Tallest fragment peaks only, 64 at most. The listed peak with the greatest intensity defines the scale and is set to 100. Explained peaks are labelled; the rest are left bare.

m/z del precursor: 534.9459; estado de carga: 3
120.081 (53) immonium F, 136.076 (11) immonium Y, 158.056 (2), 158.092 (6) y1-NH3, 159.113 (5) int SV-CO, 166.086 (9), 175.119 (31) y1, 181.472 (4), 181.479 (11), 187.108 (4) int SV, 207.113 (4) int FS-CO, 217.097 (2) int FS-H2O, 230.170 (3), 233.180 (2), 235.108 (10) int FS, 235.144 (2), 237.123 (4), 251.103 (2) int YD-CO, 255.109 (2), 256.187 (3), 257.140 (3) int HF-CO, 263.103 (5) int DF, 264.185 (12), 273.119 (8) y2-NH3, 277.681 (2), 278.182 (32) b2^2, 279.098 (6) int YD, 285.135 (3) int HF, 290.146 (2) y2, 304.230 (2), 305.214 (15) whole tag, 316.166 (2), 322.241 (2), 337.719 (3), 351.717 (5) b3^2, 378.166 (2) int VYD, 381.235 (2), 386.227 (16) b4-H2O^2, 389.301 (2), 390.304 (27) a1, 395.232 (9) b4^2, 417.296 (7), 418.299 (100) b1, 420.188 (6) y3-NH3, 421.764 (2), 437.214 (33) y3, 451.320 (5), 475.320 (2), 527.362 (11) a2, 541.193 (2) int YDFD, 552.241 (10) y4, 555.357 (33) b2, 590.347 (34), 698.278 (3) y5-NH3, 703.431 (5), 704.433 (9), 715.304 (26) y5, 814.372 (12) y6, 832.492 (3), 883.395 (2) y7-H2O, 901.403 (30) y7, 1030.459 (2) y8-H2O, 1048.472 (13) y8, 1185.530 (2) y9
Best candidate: (+304.21)-LHFSVYDFDR
Conf.: near certain
Molecular formula: C69[13C]7H108N16[15N]2O20
Explained intensity: 80%
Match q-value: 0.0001

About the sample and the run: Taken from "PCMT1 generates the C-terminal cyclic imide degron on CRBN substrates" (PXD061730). Species listed for the study: Homo sapiens and Mus musculus. The sample: run type: fraction series; material: hippocampus; tmt channels: wild type and Crbn knockout mice (4 each); fraction: 7. Protease: trypsin. Acquisition: HCD on Orbitrap Eclipse.